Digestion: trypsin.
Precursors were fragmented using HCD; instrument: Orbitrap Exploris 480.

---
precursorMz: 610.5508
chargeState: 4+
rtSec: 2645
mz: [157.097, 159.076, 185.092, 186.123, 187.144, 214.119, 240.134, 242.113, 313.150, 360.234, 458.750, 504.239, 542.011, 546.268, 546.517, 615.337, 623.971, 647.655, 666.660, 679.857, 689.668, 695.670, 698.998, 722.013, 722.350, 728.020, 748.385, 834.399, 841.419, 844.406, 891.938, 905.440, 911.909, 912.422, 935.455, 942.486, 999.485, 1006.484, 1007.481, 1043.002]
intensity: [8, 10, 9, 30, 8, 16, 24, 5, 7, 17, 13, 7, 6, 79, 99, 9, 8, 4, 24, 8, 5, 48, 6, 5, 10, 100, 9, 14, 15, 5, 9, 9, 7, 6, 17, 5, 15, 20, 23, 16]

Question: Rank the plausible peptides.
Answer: ASVPSGASTGEHEALELRDGDKGR
Reliability: almost certain

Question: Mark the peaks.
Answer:
* 157.097 = int PS-CO
* 159.076 = b2
* 185.092 = int PS
* 186.123 = int KG
* 240.134 = b3-H2O
* 242.113 = int PSG
* 313.150 = int PSGA
* 360.234 = y3
* 458.750 = y8++
* 546.268 = y21++++
* 546.517 = y21++++ M+1
* 615.337 = y11++
* 623.971 = y17+++
* 647.655 = y18+++
* 666.660 = y19+++
* 679.857 = y12++
* 695.670 = y20+++
* 728.020 = y21+++
* 748.385 = y13++
* 841.419 = y15++
* 891.938 = y16++
* 935.455 = y17++
* 999.485 = y19++
* 1043.002 = y20++